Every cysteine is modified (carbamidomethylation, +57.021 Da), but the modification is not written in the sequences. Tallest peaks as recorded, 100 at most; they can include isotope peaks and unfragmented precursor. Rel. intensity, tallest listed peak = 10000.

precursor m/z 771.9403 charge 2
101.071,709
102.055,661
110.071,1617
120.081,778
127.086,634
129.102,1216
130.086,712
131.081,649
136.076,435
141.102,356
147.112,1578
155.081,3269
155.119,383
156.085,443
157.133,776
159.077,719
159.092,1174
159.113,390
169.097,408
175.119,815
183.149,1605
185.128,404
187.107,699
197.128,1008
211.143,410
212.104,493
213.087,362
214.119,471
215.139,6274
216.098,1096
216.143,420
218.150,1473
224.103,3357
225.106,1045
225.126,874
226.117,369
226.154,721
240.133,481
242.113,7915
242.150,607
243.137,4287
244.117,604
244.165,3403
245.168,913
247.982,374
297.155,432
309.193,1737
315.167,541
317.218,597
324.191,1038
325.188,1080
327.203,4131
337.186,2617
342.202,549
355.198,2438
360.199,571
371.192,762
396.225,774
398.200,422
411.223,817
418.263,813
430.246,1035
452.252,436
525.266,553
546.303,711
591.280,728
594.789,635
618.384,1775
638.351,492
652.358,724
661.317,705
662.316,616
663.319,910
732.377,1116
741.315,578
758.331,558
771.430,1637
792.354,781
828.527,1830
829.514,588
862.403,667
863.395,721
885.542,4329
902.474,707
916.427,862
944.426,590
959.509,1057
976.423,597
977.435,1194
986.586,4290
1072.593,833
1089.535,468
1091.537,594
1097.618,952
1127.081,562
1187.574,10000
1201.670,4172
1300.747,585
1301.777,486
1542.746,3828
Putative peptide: EIVSQTGPISLTVAK (secure)
Elemental formula: C68H119N17O23
Calculated monoisotopic mass: 1541.8665 Da
Precursor mass error: -0.3 ppm
Intensity explained: 33%
Bond coverage: 10 of 14
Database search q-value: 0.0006
Peaks accounted for:
- y(1), 147.112
- y(2), 218.150
- y(3), 317.218
- y(4), 418.263
- y(6), 618.384
- y(8), 828.527
- y(9), 885.542
- y(10), 986.586
- y(12), 1201.670
- y(13), 1300.747
- b(2), 243.137
- b(3), 342.202
- y(1)-H2O, 129.102
- y(1)-NH3, 130.086
- y(11)-NH3, 1097.618
- b(2)-H2O, 225.126
- b(3)-H2O, 324.191
- b(4)-H2O, 411.223
- a(1), 102.055
- a(2), 215.139
- int(VSQ-H2O), 297.155
- int(VSQ), 315.167
- int(GPIS), 355.198
- imm Q, 101.071
- a(2) M+1, 216.143

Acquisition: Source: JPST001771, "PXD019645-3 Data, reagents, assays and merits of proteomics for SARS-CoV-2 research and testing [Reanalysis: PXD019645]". Conditions of this sample: material: cells. Proteolysis was carried out with trypsin. The measurements were made on Orbitrap Fusion Lumos.